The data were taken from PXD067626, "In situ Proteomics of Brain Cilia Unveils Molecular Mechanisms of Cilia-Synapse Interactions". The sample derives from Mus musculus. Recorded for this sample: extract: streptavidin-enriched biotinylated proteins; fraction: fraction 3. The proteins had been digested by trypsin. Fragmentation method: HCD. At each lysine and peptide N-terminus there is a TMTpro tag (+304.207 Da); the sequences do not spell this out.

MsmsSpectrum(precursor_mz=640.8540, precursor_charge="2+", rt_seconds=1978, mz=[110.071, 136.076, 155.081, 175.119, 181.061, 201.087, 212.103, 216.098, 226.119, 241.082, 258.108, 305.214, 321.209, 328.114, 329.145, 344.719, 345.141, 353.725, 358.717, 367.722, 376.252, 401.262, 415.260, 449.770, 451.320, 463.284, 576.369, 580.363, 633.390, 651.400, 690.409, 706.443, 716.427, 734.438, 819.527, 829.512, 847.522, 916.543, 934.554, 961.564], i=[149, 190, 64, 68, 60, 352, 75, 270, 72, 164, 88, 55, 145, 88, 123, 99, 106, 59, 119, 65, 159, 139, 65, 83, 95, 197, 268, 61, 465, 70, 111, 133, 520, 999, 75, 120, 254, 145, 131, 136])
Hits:
  ASLGTLSQEA (confidence 99%)
Mods: only the fixed ones; Molecular formula: C48[13C]7H94N12[15N]2O20; Monoisotopic mass: 1279.6944 Da; Mass error: -0.8 ppm; Intensity explained: 67%; Cleavages seen: 7 of 9; Species: Mus musculus; Termini: one end was not made by the enzyme; Stretches of unproven order: Q8-A10
Interpreted peaks: 734.44: b5 | 716.43: b5-H2O | 633.39: b4 | 201.09: y2-H2O | 216.10: int SQ | 576.37: b3 | 847.52: b6 | 463.28: b2 | 376.25: b1 | 916.54: b7-H2O | 706.44: a5 | 934.55: b7 | 329.15: y3-H2O | 829.51: b6-H2O | 345.14: int SQE | 258.11: int QE | 819.53: a6 | 305.21: tag ion